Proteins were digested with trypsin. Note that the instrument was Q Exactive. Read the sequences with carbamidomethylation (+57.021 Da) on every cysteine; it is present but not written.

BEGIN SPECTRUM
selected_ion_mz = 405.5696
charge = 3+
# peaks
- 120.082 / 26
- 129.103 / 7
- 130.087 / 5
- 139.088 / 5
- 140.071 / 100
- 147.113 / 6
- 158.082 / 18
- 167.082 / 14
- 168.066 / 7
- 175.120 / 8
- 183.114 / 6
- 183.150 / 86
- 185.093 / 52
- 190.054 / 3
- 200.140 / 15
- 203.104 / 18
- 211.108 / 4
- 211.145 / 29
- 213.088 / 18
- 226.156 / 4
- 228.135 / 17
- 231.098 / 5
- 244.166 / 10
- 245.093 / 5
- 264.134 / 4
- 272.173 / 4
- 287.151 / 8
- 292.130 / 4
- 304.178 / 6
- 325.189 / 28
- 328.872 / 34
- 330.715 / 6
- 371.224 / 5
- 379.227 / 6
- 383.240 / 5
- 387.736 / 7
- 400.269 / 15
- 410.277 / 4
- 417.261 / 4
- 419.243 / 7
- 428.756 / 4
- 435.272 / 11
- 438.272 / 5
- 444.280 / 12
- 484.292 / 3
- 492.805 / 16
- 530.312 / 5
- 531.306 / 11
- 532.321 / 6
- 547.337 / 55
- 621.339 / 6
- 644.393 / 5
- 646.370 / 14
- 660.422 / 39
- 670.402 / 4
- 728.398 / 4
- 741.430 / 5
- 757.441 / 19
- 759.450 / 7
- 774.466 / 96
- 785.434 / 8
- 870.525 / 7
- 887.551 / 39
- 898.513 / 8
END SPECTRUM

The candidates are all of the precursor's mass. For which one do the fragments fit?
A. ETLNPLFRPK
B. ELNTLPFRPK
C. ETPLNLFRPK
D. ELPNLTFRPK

C

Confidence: firm
Peak assignments: y6 = 774.466, int PL-CO = 183.150, y4 = 547.337, y7 = 887.551, y5 = 660.422, y8(3+) = 328.872, int PL = 211.145, int PLN = 325.189, F immonium = 120.082, y6-NH3 = 757.441, a2 = 203.104, b2-H2O = 213.088, int LN = 228.135, y8(2+) = 492.805, int LN-CO = 200.140, y3 = 400.269, y7(2+) = 444.280, int NLFR = 531.306, y2 = 244.166, y6(2+) = 387.736, y1-H2O = 129.103, y7-NH3 = 870.525, int FR = 304.178, y1 = 147.113, y6-NH3(2+) = 379.227, y5(2+) = 330.715, y3-NH3 = 383.240, y1-NH3 = 130.087, y4-NH3 = 530.312, int PLNL = 438.272, b2 = 231.098, int LFR = 417.261, y2-H2O = 226.156, y8-NH3(2+) = 484.292